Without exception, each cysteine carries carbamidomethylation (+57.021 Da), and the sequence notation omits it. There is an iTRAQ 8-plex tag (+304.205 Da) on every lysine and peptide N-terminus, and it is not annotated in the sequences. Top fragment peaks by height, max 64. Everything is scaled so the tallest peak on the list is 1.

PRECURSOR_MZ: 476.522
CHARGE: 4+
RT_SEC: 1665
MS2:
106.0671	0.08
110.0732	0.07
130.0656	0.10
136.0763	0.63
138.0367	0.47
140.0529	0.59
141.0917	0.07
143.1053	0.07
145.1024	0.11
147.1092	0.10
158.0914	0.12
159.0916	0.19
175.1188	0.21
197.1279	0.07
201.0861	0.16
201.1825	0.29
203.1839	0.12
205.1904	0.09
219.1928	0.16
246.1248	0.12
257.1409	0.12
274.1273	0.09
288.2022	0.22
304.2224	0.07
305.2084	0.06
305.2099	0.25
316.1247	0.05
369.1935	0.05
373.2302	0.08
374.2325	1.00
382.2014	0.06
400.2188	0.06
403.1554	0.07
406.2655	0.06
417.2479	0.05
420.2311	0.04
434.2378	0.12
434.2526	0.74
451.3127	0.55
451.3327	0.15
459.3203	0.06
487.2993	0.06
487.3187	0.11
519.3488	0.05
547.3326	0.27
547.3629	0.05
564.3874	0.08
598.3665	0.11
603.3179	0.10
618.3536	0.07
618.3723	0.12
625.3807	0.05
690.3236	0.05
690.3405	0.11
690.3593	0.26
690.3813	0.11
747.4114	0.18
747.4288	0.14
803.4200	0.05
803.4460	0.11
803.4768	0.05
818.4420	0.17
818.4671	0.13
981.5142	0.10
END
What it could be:
#1 EIAEAYLGSTIK (0.99)
PTMs: only the fixed ones
Share of listed intensity explained: 31%
Backbone bonds with an ion: 8 of 11
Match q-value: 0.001
Organism: Arachis hypogaea
Measured neutral mass: 1902.059 Da
Stretches of unproven order: L7-T10
What each peak is: 451.31 -> y(1) +K, 564.39 -> y(2) +I, 434.25 -> b(1) +E, 547.33 -> b(2) +I, 618.37 -> b(3) +A, 747.41 -> b(4) +E, 818.47 -> b(5) +A, 981.51 -> b(6) +Y, 547.36 -> y(2)-NH3, 406.27 -> a(1), 519.35 -> a(2), 136.08 -> Y immonium, 305.21 -> cleaved tag

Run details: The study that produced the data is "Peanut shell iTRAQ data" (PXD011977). Origin (species): Arachis hypogaea. Protease: trypsin. Source instrument: TripleTOF 5600.